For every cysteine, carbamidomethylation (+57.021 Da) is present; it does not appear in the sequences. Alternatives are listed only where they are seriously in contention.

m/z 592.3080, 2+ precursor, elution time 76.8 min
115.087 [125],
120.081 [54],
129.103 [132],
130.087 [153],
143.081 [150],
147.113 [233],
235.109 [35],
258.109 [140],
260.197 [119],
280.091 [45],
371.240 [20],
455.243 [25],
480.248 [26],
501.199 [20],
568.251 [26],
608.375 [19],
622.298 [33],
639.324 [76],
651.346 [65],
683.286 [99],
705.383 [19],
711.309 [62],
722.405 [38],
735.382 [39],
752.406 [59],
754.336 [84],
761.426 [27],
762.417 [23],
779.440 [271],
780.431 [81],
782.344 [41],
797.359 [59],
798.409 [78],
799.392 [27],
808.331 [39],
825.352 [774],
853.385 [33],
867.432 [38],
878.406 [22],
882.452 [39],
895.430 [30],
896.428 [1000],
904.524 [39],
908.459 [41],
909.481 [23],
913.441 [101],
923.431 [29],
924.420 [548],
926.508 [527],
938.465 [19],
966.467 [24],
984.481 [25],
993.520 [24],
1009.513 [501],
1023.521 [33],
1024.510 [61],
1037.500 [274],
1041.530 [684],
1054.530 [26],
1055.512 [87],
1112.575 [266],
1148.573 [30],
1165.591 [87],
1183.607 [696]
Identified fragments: no ion series assigned
Call: unknown

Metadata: Proteins were proteolysed with trypsin. Mass spectrometer used: Orbitrap Fusion Lumos.